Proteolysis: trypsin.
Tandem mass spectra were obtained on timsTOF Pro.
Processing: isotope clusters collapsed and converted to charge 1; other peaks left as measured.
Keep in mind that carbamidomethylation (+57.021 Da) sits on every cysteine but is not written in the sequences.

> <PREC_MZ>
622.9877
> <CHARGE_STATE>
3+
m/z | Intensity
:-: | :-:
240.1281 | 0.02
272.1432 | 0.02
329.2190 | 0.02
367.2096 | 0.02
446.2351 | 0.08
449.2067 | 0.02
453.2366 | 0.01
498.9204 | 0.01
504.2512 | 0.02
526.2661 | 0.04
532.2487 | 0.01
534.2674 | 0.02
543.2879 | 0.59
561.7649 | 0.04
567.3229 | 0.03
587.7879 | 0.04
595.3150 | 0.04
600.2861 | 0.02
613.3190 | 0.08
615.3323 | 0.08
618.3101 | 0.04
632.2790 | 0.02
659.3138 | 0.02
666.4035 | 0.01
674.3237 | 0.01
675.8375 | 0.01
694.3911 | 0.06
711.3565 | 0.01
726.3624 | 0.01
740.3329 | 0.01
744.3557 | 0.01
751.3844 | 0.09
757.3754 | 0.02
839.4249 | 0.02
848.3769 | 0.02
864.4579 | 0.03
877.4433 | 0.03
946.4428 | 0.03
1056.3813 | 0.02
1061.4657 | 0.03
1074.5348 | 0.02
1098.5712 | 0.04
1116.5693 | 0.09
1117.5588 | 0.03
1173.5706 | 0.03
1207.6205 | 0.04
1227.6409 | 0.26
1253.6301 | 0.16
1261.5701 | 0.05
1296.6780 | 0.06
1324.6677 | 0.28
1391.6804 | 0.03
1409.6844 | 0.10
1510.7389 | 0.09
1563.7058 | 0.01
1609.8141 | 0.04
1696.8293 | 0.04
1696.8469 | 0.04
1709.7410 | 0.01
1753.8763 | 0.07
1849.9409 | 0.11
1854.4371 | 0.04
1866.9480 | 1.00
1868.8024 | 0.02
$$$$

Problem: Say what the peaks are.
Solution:
m/z 272.1432: y5(2+)
m/z 446.2351: y4
m/z 526.2661: y5-NH3
m/z 543.2879: y5
m/z 567.3229: a6
m/z 595.3150: b6
m/z 618.3101: b12-H2O(2+)
m/z 694.3911: b7
m/z 711.3565: b14(2+)
m/z 751.3844: y7
m/z 864.4579: b9-H2O
m/z 877.4433: y17(2+)
m/z 1098.5712: b11-H2O
m/z 1116.5693: b11
m/z 1173.5706: y11
m/z 1253.6301: b12
m/z 1296.6780: a13
m/z 1324.6677: b13
m/z 1391.6804: y13-H2O
m/z 1409.6844: y13
m/z 1510.7389: y14
m/z 1609.8141: y15
m/z 1696.8469: y16
m/z 1753.8763: y17
m/z 1866.9480: precursor

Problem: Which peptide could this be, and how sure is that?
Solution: LGSVTHVTSFSHAPPSSR
Estimated probability: 99%

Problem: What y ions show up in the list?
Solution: y4, y5, y7, y11, y13, y14, y15, y16 and y17.